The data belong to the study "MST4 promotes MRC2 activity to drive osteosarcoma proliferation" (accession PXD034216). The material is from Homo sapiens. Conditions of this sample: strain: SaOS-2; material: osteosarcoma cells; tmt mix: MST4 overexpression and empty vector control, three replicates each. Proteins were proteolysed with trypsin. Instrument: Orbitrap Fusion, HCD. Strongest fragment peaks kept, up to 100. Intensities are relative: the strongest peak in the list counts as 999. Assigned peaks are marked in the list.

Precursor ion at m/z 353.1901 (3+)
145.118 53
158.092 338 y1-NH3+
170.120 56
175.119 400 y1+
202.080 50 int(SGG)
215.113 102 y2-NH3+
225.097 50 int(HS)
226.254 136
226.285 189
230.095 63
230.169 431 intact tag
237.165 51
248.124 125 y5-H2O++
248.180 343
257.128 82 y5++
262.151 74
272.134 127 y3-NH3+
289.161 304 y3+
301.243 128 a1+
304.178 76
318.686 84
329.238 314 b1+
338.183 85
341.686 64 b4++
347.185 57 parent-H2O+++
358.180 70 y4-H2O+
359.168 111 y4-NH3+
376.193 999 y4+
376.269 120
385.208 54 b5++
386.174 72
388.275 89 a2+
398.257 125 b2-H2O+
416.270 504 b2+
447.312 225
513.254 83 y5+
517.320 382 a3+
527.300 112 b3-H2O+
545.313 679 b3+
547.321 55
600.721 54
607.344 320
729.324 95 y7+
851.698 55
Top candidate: [TMT6plex]-VSEHSGGR
P(correct): 0.99
Modified residues: a TMT 6/10/11-plex tag on the N-terminus
Molecular formula: C40[13C]4H73N14[15N]O15
Monoisotopic mass: 1056.5515 Da
Precursor mass error: -2.9 ppm
Share of listed intensity explained: 74%
Bonds covered: 6 of 7
Protein match: Thioredoxin domain-containing protein 5 (TXNDC5, Q8NBS9)
Position in protein: 408-415
Taxon: Homo sapiens
Observed mass: 1056.548 Da
Order taken from the database: none